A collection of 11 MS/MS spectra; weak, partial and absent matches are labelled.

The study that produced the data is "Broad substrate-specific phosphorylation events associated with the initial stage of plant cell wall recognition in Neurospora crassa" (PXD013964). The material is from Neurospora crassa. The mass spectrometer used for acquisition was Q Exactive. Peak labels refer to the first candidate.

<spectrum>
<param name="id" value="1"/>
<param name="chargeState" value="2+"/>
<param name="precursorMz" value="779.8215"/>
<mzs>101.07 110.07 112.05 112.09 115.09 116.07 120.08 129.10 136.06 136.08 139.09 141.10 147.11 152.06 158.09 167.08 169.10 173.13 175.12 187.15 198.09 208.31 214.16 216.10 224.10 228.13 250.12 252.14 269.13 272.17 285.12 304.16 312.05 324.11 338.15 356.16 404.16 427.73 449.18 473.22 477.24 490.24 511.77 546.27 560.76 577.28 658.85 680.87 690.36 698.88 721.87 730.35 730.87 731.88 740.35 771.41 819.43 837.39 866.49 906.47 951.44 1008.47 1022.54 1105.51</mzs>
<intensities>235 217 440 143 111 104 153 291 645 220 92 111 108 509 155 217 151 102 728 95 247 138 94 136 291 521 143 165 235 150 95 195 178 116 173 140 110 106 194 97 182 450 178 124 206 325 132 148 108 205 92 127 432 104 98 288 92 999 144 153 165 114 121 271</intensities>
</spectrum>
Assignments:
175.12 → y1
490.24 → y4
577.28 → y5
740.35 → y6
837.39 → y7
951.44 → y8
1008.47 → y9
1105.51 → y10
158.09 → y1-NH3
473.22 → y4-NH3
269.13 → b3-H2O
356.16 → b4-H3PO4
101.07 → Imm-Q
112.09 → Imm-R-NH3
136.08 → Imm-Y
Best candidate: ASQS(+79.97)PGNPYSPSMR (0.90) / AS(+79.97)QSPGNPYSPSMR (0.05)
The fragments leave the site open.
Share of listed intensity explained: 32% | Cleavages seen: 8 of 13 | Order not fixed by the main ion series: A1-S4, P11-M13

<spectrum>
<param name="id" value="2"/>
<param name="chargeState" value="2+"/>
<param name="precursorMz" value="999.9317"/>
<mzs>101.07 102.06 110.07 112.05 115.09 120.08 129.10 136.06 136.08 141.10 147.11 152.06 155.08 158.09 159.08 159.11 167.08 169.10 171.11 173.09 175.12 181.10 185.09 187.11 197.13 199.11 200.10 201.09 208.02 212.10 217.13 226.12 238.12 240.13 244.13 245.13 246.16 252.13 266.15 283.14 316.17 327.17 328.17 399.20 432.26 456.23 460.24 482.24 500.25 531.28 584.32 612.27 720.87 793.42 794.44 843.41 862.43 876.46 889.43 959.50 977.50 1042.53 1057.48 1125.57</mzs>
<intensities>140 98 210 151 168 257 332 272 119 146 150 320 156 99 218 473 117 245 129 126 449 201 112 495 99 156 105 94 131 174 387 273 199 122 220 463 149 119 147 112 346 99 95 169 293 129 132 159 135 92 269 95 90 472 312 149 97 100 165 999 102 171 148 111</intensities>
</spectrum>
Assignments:
175.12 → y1
246.16 → y2
432.26 → y4
793.42 → y7
1057.48 → y9
187.11 → b2
244.13 → b3
158.09 → y1-NH3
959.50 → y9-H3PO4
169.10 → b2-H2O
226.12 → b3-H2O
327.17 → b4-H2O
159.11 → a2
316.17 → PFA internal
120.08 → Imm-F
136.08 → Imm-Y
Best candidate: SVGTPFATT(+79.97)PS(+79.97)PTYSVAR (0.40) / SVGT(+79.97)PFATTPS(+79.97)PTYSVAR (0.35) / SVGTPFAT(+79.97)TPS(+79.97)PTYSVAR (0.10) / none of these (0.15)
The fragments leave the site open.

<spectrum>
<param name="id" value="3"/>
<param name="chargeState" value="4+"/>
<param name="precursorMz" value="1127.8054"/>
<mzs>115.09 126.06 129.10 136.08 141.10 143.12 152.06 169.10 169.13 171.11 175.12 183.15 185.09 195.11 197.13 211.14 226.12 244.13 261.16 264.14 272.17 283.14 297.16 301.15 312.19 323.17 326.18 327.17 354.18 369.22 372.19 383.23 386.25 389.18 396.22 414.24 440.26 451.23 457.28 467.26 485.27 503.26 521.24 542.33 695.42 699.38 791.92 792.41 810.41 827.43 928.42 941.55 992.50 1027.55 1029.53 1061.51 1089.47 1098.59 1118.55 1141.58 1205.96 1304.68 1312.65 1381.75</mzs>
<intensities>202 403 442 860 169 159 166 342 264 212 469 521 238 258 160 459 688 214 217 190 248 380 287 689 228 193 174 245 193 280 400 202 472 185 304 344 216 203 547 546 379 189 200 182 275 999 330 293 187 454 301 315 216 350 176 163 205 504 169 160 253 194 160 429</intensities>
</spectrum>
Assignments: -
Best candidate: not identified

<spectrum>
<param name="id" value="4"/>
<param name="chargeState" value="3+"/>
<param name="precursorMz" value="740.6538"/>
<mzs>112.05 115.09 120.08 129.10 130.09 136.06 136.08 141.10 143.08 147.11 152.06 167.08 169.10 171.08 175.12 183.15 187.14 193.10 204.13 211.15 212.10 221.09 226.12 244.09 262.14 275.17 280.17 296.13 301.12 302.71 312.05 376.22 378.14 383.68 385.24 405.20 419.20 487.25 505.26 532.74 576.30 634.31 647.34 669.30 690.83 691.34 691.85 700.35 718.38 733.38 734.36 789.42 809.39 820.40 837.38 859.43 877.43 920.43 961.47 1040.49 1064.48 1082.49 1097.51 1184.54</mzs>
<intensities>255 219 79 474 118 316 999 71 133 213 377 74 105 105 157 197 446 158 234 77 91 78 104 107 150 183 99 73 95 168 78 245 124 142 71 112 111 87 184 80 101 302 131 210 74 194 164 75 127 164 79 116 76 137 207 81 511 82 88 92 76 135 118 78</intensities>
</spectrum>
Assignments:
147.11 → y1
204.13 → y2
275.17 → y3
376.22 → y4
505.26 → y5
634.31 → y6
733.38 → y7
820.40 → y8
877.43 → y9
1040.49 → y10
1097.51 → y11
1184.54 → y12
143.08 → b2
129.10 → y1-H2O
130.09 → y1-NH3
487.25 → y5-H2O
859.43 → y9-H2O
212.10 → b3-H3PO4
669.30 → b7-H3PO4
383.68 → b8-H3PO4++
837.38 → b9-H3PO4
419.20 → b9-H3PO4++
1082.49 → b12-H3PO4
115.09 → a2
141.10 → PA-CO internal
169.10 → PA internal
193.10 → GY-CO internal
221.09 → GY internal
136.08 → Imm-Y
Best candidate: AAS(+79.97)EGRDPATSGYGSVEETAGK (0.99)
Share of listed intensity explained: 55% | Cleavages seen: 13 of 21 | Order not fixed by the main ion series: S3-T10

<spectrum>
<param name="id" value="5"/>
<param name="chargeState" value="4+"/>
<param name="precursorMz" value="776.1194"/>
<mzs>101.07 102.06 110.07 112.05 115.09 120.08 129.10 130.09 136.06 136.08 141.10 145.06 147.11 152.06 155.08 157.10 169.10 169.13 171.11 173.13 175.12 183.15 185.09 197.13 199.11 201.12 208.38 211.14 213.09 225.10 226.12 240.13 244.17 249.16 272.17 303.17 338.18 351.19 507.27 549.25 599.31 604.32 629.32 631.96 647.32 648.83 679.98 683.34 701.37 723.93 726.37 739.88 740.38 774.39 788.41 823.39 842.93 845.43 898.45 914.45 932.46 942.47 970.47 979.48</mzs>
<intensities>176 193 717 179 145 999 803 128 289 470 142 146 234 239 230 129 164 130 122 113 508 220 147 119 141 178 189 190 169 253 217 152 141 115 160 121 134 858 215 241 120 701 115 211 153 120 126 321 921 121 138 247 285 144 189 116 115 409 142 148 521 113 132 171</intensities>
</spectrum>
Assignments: -
Best candidate: no confident match

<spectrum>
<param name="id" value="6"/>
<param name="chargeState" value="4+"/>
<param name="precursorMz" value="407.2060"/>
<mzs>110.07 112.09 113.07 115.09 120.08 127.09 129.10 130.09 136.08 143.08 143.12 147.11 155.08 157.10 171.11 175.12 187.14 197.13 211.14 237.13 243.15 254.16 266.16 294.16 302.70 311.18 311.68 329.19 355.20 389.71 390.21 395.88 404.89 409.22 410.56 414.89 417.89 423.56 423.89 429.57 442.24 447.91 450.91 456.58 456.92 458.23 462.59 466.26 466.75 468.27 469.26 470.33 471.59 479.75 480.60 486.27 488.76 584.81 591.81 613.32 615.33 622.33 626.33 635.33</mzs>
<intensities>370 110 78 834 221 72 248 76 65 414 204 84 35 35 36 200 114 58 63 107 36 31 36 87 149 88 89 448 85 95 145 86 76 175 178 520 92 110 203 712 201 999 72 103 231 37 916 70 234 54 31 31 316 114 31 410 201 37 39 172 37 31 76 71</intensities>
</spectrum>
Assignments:
175.12 → y1
329.19 → y3
243.15 → y4++
311.68 → y5++
355.20 → y6++
237.13 → y6+++
143.08 → b2
311.18 → y3-H2O
468.27 → y4-NH3
389.71 → y7-H3PO4++
488.76 → y9-H3PO4++
615.33 → y11-H3PO4++
115.09 → a2
110.07 → Imm-H
112.09 → Imm-R-NH3
Best candidate: AAVGPRPTS(+79.97)SHRPGR (0.75) / AAVGPRPT(+79.97)SSHRPGR (0.15) / AAVGPRPTSS(+79.97)HRPGR (0.05)
The fragments leave the site open.

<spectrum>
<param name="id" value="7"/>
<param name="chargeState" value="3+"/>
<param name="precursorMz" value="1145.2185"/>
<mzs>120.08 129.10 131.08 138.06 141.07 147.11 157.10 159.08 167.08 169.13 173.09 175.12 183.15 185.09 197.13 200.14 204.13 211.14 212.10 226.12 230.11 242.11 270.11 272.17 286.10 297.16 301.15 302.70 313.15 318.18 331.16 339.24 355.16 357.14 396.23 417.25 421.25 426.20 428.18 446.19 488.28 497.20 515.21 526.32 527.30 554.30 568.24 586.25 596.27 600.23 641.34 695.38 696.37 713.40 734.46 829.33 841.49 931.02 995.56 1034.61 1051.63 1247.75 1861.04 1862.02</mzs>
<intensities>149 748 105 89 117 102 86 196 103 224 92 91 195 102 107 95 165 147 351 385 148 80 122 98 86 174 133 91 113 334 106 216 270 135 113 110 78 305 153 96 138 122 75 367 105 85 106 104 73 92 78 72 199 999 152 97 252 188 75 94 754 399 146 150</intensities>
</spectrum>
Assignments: -
Best candidate: unknown

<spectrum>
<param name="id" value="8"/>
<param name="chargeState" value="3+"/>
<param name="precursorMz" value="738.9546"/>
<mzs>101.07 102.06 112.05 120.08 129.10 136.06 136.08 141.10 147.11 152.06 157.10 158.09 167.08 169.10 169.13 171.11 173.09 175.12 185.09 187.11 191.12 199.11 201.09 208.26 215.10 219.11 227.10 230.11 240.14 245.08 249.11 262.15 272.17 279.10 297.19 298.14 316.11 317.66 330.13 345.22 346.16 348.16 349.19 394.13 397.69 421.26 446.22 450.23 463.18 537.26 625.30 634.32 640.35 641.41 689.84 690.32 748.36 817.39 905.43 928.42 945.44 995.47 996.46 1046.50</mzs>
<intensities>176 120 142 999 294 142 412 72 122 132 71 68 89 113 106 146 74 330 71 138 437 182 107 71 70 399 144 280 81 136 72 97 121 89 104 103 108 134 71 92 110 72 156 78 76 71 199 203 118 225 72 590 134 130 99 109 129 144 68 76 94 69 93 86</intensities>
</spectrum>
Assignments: -
Best candidate: no reliable match

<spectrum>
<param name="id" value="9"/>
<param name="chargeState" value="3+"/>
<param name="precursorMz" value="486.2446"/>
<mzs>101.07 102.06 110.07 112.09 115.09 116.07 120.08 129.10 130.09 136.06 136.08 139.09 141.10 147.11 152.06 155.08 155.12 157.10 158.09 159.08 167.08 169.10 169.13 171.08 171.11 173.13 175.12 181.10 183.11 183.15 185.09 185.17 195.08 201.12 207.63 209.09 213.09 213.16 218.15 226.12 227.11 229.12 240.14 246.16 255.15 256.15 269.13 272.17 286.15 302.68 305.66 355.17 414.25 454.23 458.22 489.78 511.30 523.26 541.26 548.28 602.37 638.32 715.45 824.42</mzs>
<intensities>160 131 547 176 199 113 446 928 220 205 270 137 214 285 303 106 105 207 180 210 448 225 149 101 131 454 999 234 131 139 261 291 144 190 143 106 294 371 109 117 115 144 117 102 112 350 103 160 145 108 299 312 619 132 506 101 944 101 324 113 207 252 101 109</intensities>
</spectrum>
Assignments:
175.12 → y1
246.16 → y2
414.25 → y4
207.63 → y4++
511.30 → y5
256.15 → y5++
185.09 → b2
158.09 → y1-NH3
167.08 → b2-H2O
541.26 → b6-H3PO4
638.32 → b7-H3PO4
157.10 → a2
240.14 → PAA internal
112.09 → Imm-R-NH3
Best candidate: SPTTAT(+79.97)PPLPPAAR (0.75) / S(+79.97)PTTATPPLPPAAR (0.15) / SPTT(+79.97)ATPPLPPAAR (0.05)
The fragments leave the site open.

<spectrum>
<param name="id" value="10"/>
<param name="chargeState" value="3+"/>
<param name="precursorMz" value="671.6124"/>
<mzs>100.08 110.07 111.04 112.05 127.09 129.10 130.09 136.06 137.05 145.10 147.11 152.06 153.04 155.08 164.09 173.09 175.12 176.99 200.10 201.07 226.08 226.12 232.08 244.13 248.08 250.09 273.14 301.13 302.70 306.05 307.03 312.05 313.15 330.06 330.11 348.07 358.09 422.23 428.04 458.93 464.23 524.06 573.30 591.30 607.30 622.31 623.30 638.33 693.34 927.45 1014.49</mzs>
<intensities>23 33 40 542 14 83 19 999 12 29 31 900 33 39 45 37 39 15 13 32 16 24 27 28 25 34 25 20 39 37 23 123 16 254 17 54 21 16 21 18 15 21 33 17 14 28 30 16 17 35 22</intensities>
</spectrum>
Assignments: -
Best candidate: none found

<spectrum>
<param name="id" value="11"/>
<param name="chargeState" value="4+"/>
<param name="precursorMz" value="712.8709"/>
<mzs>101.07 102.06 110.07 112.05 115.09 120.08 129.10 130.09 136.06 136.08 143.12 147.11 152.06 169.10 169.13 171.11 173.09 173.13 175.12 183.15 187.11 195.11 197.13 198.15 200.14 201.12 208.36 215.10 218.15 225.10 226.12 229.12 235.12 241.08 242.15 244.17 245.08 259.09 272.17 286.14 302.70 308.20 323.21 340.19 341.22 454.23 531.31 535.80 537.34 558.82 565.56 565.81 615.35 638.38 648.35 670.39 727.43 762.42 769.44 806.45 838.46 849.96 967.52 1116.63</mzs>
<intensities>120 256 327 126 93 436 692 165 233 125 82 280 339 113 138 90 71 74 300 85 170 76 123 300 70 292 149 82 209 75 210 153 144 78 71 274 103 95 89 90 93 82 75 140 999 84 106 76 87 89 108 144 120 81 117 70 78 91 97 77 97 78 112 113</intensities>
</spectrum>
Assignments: -
Best candidate: no reliable match